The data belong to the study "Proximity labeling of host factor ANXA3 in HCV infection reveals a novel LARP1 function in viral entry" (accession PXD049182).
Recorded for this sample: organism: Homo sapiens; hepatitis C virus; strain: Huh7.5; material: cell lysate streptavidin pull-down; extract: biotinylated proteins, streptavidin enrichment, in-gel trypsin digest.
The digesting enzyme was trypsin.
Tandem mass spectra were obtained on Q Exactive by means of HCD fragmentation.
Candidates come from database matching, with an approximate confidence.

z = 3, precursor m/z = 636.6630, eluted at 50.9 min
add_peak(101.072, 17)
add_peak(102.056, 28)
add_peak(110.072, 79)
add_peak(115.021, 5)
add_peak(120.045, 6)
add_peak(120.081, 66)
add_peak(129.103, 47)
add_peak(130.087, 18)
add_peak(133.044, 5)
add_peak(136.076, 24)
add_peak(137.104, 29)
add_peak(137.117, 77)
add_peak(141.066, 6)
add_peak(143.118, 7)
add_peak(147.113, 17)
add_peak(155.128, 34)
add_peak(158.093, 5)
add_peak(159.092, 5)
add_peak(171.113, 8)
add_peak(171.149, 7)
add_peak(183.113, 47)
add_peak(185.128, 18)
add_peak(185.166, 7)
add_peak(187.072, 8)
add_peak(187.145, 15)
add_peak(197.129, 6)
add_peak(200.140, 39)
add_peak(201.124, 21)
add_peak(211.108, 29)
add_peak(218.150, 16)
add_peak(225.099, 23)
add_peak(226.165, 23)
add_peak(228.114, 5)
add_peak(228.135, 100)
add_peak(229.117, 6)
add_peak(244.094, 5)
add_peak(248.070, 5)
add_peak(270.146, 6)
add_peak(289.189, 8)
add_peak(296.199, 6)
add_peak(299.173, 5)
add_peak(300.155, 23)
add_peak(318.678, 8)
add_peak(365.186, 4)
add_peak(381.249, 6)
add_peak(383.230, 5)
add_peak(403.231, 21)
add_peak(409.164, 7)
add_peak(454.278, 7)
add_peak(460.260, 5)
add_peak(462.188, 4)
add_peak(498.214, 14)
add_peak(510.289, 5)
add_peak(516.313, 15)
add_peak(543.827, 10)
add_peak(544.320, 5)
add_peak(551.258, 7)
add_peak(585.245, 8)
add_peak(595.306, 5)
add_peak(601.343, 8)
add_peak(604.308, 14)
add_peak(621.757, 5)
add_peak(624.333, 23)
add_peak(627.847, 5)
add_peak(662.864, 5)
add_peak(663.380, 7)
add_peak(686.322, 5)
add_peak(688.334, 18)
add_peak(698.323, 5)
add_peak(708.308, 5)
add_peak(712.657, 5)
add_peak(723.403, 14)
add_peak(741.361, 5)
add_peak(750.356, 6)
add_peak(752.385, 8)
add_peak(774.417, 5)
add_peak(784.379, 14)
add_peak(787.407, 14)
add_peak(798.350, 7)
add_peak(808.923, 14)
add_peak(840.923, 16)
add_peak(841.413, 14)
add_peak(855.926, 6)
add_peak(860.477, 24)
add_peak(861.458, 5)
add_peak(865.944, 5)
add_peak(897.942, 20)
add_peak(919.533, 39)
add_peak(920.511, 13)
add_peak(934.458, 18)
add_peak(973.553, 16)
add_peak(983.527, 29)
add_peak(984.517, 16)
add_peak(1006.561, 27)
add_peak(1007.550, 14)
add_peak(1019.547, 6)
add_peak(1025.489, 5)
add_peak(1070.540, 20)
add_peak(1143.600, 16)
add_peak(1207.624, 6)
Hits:
- LNLSC(cam)IHSPVVNELM(ox)R(+10) (99%)
PTMs: carbamidomethylation on C5, oxidation on M15 and a heavy SILAC label on R16
Elemental formula: C74[13C]6H136N20[15N]4O25S2
Calculated monoisotopic mass: 1906.9633 Da
Bonds covered: 9 of 15
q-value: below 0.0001
Observed mass: 1906.967 Da
Order not shown by the fragments: S4-I6, P9-V10, N12-M15
Peak labels:
- 102.056: imm E
- 110.072: imm H
- 133.044: imm C(cam)
- 185.128: y1
- 200.140: a2
- 211.108: b2-NH3
- 228.135: b2
- 296.199: int(PVV)
- 381.249: y3-CH4SO
- 383.230: int(SPVV)
- 498.214: int(SC(cam)IH)
- 510.289: y4-CH4SO
- 595.306: y10-H2O++
- 604.308: y10++
- 624.333: y5-CH4SO
- 688.334: y5
- 723.403: y6-CH4SO
- 752.385: y13-CH4SO++
- 784.379: y13++
- 787.407: y6
- 808.923: y14-CH4SO++
- 840.923: y14++
- 865.944: y15-CH4SO++
- 897.942: y15++
- 983.527: y8
- 1006.561: y9-CH4SO
- 1070.540: y9
- 1207.624: y10